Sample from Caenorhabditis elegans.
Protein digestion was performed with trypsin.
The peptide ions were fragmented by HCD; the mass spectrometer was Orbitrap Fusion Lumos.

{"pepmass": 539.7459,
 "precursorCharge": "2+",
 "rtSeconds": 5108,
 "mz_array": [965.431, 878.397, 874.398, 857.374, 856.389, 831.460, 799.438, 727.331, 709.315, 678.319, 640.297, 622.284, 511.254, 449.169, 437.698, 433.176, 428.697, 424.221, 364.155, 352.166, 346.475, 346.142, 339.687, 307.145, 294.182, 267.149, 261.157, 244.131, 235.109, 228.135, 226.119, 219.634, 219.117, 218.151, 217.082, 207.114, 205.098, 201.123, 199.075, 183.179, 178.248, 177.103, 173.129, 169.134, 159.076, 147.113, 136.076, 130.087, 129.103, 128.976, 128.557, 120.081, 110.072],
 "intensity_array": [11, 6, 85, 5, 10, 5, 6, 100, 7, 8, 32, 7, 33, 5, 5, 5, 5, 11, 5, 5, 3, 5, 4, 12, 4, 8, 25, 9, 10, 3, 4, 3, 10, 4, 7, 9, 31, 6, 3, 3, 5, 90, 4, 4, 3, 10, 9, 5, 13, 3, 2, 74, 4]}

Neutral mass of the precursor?
1077.477 Da, obtained as 2 × (m/z − 1.00728).

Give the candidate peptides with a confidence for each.
1. GFFSESYNK 99%

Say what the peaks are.
immonium F = 120.081, y_1-H2O = 129.103, y_1-NH3 = 130.087, immonium Y = 136.076, y_1 = 147.113, a_2 = 177.103, b_2 = 205.098, internal FS-CO = 207.114, internal SE = 217.082, internal FS = 235.109, y_2-NH3 = 244.131, y_2 = 261.157, internal FSE-H2O = 346.142, b_3 = 352.166, internal FSE = 364.155, y_3 = 424.221, y_7-H2O(2+) = 428.697, y_4 = 511.254, y_5-H2O = 622.284, y_5 = 640.297, y_6-H2O = 709.315, y_6 = 727.331, y_7-H2O = 856.389, y_7-NH3 = 857.374, y_7 = 874.398

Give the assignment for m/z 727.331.
For m/z 727.331, the assignment is y_6: the last 6 residues (SESYNK), charge 1+.